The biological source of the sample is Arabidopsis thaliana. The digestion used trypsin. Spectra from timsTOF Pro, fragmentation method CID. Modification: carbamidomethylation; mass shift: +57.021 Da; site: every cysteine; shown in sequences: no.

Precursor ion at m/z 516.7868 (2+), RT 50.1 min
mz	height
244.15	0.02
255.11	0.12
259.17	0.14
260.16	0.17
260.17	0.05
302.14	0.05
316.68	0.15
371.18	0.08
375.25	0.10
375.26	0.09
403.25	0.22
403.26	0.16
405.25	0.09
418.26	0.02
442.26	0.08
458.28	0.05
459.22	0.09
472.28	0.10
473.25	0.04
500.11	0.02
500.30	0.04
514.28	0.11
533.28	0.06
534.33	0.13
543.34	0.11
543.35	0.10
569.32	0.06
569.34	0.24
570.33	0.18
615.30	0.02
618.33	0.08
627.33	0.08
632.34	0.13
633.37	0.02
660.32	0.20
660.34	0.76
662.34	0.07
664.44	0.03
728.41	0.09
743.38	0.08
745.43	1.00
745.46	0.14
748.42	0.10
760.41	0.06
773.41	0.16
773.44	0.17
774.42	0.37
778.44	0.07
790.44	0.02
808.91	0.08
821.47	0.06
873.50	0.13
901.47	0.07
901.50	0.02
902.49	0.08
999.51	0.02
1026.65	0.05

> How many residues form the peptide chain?
Length: 8 residues.

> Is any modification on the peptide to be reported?
The answer is no.

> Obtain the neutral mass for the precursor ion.
1031.559 Da, the result of (m/z minus 1.00728) times 2.

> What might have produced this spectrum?
* VRFPCIQI 0.90

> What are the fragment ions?
260.16 -> y2, 375.25 -> a3, 403.25 -> b3, 500.30 -> b4, 533.28 -> y4, 632.34 -> a5, 660.34 -> b5, 745.43 -> a6, 773.41 -> b6, 901.47 -> b7

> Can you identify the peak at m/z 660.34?
The ion b5 gives the peak at m/z 660.34; it corresponds to the first 5 residues (VRFPC), charge 1+.

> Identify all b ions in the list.
b3, b4, b5, b6 and b7.

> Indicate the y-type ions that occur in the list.
y2 and y4.

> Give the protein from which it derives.
Large ribosomal subunit protein eL20y (RPL18AB, P51418), residues 118 to 125 (not unique: other genes encoding it, 8).